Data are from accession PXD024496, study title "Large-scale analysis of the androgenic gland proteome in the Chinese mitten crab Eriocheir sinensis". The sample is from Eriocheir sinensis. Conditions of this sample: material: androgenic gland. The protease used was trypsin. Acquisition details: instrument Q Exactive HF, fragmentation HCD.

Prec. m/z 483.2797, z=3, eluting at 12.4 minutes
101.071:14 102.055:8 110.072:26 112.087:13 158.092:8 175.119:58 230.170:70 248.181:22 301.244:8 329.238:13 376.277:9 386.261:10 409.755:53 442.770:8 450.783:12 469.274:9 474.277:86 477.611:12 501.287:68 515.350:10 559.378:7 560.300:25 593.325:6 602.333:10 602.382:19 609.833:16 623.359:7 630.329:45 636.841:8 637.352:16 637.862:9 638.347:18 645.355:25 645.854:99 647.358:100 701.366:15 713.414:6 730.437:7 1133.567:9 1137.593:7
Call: [TMT6plex]-VGDEAQSK[TMT6plex]R
Reliability: 99%
Other contenders: none in contention
PTMs: a TMT 6/10/11-plex tag on the N-terminus and a TMT 6/10/11-plex tag on K8
Chemical formula: C55[13C]8H108N16[15N]2O20
Precursor error: -1.6 ppm
Explained intensity: 56%
Bonds covered: 6 of 8
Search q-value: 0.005
Order taken from the database: Q6-K8
What each peak is: y6 2+ 474.277 | cleaved tag 230.170 | b3 501.287 | y1 175.119 | y5 2+ 409.755 | b4 630.329 | y8 2+ 560.300 | y3-NH3 602.382 | b5 701.366 | immonium Q 101.071 | immonium R-NH3 112.087 | b1 329.238 | a4 602.333 | b2 386.261 | y2-NH3 515.350 | immonium E 102.055 | a1 301.244 | y1-NH3 158.092 | y4-NH3 730.437